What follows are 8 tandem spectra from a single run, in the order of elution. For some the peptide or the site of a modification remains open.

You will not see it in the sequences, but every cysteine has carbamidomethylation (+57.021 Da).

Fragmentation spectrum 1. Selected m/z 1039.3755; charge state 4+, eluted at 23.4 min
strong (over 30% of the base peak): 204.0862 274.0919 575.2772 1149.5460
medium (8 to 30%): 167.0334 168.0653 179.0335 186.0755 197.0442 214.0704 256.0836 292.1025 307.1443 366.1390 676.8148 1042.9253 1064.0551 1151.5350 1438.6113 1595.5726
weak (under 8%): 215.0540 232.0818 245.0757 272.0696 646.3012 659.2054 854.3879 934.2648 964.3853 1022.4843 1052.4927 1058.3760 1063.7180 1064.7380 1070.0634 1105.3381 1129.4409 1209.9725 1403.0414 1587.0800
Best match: not identified

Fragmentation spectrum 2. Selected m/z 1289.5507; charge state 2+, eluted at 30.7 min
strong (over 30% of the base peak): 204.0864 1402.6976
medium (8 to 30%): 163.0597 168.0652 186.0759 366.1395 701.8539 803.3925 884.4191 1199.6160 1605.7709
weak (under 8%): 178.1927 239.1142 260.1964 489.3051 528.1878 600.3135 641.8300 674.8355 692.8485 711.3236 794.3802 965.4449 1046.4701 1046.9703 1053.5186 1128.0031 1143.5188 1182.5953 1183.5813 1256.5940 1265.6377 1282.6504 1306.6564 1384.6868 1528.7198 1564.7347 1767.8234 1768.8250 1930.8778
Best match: HTNMN(HexNAc2Hex6)LTQLK
Estimated confidence: probable
PTMs: an N-glycan of composition HexNAc2Hex6 on N5; Formula: C102H172N18O56S; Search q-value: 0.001
Peak identities:
260.1964 → y2
489.3051 → y4
239.1142 → b2
711.3236 → b6
1053.5186 → b9
168.0652 → ox HexNAc-2H2O
186.0759 → ox HexNAc-H2O
204.0864 → ox HexNAc
366.1395 → ox HexHexNAc
528.1878 → ox Hex2HexNAc
600.3135 → Y0++
701.8539 → Y1++
803.3925 → Y2++
884.4191 → Y3++
965.4449 → Y4++
1046.4701 → Y5++
1199.6160 → Y0
1402.6976 → Y1
1605.7709 → Y2
1767.8234 → Y3
1046.9703 → Y5++ 13C
1768.8250 → Y3 13C

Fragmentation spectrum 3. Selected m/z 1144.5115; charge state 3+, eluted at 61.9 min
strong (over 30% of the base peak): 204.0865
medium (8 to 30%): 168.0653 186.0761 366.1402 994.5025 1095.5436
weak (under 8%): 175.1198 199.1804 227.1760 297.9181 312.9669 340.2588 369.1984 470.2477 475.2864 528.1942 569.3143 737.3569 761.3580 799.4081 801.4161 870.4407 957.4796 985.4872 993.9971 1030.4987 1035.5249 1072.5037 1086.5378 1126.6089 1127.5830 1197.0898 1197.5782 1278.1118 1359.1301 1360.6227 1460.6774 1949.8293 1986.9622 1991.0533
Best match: ILLTCSLNDSATEVTGHR, glycosylated (about 1445 Da of glycan, composition uncertain)
Estimated confidence: probable
Peak identities:
175.1198 → y1
369.1984 → y3
470.2477 → y4
569.3143 → y5
799.4081 → y7
870.4407 → y8
957.4796 → y9
1072.5037 → y10
227.1760 → b2
340.2588 → b3
199.1804 → a2
168.0653 → ox HexNAc-2H2O
186.0761 → ox HexNAc-H2O
204.0865 → ox HexNAc
366.1402 → ox HexHexNAc
528.1942 → ox Hex2HexNAc
993.9971 → Y0++
1095.5436 → Y1++
1197.0898 → Y2++
1278.1118 → Y3++
1359.1301 → Y4++
1986.9622 → Y0
994.5025 → Y0++ 13C

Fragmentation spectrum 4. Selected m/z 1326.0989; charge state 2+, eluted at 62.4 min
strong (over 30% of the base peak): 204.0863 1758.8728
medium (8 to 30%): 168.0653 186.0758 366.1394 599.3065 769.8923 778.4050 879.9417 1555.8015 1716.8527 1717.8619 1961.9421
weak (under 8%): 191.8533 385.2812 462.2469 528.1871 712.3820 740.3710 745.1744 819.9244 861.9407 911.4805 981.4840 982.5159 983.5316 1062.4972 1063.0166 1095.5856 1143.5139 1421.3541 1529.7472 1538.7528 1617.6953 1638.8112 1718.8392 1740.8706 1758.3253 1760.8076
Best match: SAN(HexNAc3Hex3)STLAQALHWTR
Estimated confidence: probable
PTMs: an N-glycan of composition HexNAc3Hex3 on N3; Formula: C109H175N25O51; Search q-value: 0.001
Peak identities:
462.2469 → y3
599.3065 → y4
712.3820 → y5
911.4805 → y7
982.5159 → y8
1095.5856 → y9
168.0653 → ox HexNAc-2H2O
186.0758 → ox HexNAc-H2O
204.0863 → ox HexNAc
366.1394 → ox HexHexNAc
528.1871 → ox Hex2HexNAc
778.4050 → Y0++
879.9417 → Y1++
981.4840 → Y2++
1062.4972 → Y3++
1143.5139 → Y4++
1555.8015 → Y0
1758.8728 → Y1
1961.9421 → Y2

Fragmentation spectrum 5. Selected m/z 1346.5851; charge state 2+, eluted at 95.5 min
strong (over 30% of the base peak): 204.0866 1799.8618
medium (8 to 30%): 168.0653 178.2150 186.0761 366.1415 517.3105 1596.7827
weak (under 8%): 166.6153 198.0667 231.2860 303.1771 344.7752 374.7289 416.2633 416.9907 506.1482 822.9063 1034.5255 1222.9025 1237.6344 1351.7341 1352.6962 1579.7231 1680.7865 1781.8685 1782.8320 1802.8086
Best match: DMSDGFISN(HexNAc3Hex3)LTIQR
Estimated confidence: probable
PTMs: an N-glycan of composition HexNAc3Hex3 on N9; Formula: C109H178N22O54S; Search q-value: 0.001
Peak identities:
303.1771 → y2
416.2633 → y3
517.3105 → y4
506.1482 → b5
168.0653 → ox HexNAc-2H2O
186.0761 → ox HexNAc-H2O
204.0866 → ox HexNAc
366.1415 → ox HexHexNAc
1596.7827 → Y0
1799.8618 → Y1

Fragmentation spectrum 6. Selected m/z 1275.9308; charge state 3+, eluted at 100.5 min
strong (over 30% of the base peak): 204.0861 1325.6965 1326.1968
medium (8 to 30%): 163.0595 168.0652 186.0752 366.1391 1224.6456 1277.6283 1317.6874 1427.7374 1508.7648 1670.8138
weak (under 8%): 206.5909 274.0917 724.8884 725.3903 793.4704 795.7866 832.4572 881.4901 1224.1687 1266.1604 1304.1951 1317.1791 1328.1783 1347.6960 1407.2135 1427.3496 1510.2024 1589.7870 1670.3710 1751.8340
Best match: not identified

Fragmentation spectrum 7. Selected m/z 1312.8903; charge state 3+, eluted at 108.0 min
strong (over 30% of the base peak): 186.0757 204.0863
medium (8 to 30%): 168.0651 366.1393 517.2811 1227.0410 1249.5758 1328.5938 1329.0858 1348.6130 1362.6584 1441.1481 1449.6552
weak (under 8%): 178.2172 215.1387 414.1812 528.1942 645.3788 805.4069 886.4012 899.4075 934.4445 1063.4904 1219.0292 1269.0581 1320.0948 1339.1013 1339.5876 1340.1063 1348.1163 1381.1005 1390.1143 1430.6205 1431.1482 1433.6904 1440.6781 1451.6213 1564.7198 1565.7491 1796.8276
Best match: ELPGVCNETMMALWEECKPCLK carrying about 1241 Da of N-glycan of unsettled composition
Estimated confidence: probable
Peak identities:
517.2811 → y4
645.3788 → y5
805.4069 → y6
934.4445 → y7
1063.4904 → y8
1249.5758 → y9
1362.6584 → y10
1433.6904 → y11
1564.7198 → y12
1796.8276 → y14
1227.0410 → y20++
899.4075 → b8
215.1387 → a2
168.0651 → ox HexNAc-2H2O
186.0757 → ox HexNAc-H2O
204.0863 → ox HexNAc
366.1393 → ox HexHexNAc
528.1942 → ox Hex2HexNAc
1348.1163 → Y0++
1449.6552 → Y1++
414.1812 → PGVC internal
1348.6130 → Y0++ 13C

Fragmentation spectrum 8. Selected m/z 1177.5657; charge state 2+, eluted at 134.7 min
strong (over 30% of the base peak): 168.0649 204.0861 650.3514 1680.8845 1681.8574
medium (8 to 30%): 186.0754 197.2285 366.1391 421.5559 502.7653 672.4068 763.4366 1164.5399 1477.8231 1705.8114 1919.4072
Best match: unidentified

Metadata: Material from Homo sapiens was analysed. Experimental condition: material: retinal pigment epithelium, organelle-enriched fraction; clinical group: early AMD (Minnesota Grading System stage 2). The protease here was trypsin. Recorded on Orbitrap Fusion Lumos.